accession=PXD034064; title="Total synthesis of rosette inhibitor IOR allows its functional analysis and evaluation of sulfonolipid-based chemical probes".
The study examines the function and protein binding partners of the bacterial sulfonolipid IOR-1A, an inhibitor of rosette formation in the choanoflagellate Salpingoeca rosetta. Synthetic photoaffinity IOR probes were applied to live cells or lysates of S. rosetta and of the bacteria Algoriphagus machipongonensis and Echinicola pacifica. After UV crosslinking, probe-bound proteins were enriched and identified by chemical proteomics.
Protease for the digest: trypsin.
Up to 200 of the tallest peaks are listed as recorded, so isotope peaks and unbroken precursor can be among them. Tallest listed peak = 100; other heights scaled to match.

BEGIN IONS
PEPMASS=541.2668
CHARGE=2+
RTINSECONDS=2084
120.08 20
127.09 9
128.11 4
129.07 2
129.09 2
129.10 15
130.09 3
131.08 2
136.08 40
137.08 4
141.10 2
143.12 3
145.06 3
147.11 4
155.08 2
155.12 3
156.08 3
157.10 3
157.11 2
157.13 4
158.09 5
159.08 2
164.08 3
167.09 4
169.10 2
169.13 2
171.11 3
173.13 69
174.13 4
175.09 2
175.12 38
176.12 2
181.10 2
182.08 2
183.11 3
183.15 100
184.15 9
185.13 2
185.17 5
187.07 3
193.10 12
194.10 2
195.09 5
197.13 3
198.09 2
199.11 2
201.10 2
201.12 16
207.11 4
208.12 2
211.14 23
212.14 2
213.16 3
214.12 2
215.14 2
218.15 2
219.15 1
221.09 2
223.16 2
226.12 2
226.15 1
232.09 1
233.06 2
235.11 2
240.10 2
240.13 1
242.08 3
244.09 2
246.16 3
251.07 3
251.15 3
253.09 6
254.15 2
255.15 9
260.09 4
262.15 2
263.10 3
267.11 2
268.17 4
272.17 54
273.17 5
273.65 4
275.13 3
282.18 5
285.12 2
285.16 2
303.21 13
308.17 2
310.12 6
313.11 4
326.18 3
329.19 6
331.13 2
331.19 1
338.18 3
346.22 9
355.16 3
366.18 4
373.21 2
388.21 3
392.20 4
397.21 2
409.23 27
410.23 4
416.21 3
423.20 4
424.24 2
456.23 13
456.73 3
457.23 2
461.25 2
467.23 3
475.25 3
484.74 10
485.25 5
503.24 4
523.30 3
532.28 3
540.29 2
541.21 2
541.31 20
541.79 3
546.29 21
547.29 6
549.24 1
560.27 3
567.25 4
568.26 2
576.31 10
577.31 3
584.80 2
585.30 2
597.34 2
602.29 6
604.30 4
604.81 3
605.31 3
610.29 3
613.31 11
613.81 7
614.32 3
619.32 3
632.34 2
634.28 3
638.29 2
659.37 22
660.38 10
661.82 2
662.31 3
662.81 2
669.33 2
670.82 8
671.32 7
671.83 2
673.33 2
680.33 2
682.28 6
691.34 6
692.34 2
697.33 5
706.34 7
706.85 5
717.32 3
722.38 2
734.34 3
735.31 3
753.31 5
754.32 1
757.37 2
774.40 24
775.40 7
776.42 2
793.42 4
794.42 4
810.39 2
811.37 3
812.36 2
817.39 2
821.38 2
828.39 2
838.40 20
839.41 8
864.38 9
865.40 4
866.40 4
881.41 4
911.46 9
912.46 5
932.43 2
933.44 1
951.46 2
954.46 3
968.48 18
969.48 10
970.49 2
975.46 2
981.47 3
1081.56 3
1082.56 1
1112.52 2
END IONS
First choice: TVFDSADK[+43.0058]R [90%]
Modified residues: carbamylation on K8
Theoretical neutral mass: 1080.5200 Da
Error: -0.9 ppm
Matched intensity: 18%
Organism: Salpingoeca rosetta
Precursor neutral mass: 1080.519 Da
Order not fixed by the main ion series: T1-V2, A6-D7
Fragment annotation: Imm-F 120.08, y1-H2O 157.11, y1-NH3 158.09, a2 173.13, a2 M+1 174.13, y1 175.12, y1 M+1 176.12, b2-H2O 183.11, b2 201.12, y2-NH3 329.19, y2 346.22, y4 532.28, y5-NH3 602.29, y5 619.32, y6-NH3 717.32, y6 734.34, y7-NH3 864.38, y7 881.41